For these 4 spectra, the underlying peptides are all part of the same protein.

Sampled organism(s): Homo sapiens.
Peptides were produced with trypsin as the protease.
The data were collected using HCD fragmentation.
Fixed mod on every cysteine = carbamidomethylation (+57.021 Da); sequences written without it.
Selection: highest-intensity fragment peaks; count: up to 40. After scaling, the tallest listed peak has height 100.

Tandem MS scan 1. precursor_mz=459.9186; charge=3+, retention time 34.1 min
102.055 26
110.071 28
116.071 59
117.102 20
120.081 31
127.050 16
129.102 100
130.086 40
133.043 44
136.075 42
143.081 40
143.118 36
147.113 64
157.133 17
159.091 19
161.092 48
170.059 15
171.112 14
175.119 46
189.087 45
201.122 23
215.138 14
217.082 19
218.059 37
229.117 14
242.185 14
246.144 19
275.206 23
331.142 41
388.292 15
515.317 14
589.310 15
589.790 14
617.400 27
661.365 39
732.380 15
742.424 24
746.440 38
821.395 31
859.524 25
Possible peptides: {"STCGLLETQIKK": "very high"}
Fragment matches:
immonium E 102.055
y1-H2O 129.102
y1-NH3 130.086
immonium C(cam) 133.043
y1 147.113
a2 161.092
b2 189.087
y2 275.206
internal CGL 331.142
y3 388.292
y9++ 515.317
y5 617.400
y6 746.440
y7 859.524

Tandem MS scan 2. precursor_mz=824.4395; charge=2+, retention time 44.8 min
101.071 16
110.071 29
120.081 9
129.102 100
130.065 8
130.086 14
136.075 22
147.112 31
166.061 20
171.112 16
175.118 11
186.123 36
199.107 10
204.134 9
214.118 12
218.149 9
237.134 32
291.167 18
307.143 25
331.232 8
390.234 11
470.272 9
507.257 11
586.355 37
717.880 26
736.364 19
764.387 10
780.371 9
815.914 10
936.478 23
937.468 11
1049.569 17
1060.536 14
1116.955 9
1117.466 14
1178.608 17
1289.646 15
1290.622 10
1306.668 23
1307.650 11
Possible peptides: {"NVKQELSITQSLCK": "very high"}
Fragment matches:
immonium Q 101.071
y1-H2O 129.102
y1-NH3 130.086
y1 147.112
a2 186.123
b2 214.118
y2 307.143
b4 470.272
y4 507.257
y12++ 717.880
y6 736.364
y8 936.478
y9 1049.569
y10 1178.608
y11-NH3 1289.646
y11 1306.668

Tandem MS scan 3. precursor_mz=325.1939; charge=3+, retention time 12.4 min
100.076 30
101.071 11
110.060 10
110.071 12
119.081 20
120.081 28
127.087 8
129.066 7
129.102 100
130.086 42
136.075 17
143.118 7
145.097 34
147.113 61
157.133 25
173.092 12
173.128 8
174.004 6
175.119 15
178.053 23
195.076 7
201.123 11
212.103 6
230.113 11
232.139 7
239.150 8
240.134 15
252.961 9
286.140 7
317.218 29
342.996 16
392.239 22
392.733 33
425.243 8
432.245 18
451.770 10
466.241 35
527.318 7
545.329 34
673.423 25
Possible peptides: {"ATQKLDGLK": "very high"}
Fragment matches:
immonium Q 101.071
y1-H2O 129.102
y1-NH3 130.086
a2 145.097
y1 147.113
b2 173.092
internal TQ-H2O 212.103
internal TQ 230.113
internal LDG 286.140
y3 317.218
y7-H2O++ 392.239
y7-NH3++ 392.733
y4 432.245
y8++ 451.770
y5-H2O 527.318
y5 545.329
y6 673.423

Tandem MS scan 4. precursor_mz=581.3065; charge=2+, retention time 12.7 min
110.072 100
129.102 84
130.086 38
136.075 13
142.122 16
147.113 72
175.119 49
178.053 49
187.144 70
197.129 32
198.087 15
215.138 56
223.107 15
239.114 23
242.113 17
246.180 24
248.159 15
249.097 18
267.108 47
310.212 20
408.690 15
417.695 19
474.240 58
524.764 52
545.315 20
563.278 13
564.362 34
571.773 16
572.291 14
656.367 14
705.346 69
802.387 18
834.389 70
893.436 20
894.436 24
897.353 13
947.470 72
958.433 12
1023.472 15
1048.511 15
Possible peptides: {"LTLECNQKR": "very high"}
Fragment matches:
y1 175.119
a2 187.144
b2-H2O 197.129
b2 215.138
b3-H2O 310.212
y6-H2O++ 408.690
y6++ 417.695
y7++ 474.240
y8++ 524.764
y4 545.315
y5 705.346
y6 834.389
y7 947.470
y8 1048.511

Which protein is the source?
Coiled-coil domain-containing protein 39 (CCDC39, Q9UFE4).

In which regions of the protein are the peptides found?
NVKQELSITQSLCK (61-74), ATQKLDGLK (125-133), LTLECNQKR (181-189), STCGLLETQIKK (496-507).

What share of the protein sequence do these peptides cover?
5% coverage, from 44 of 941 residues.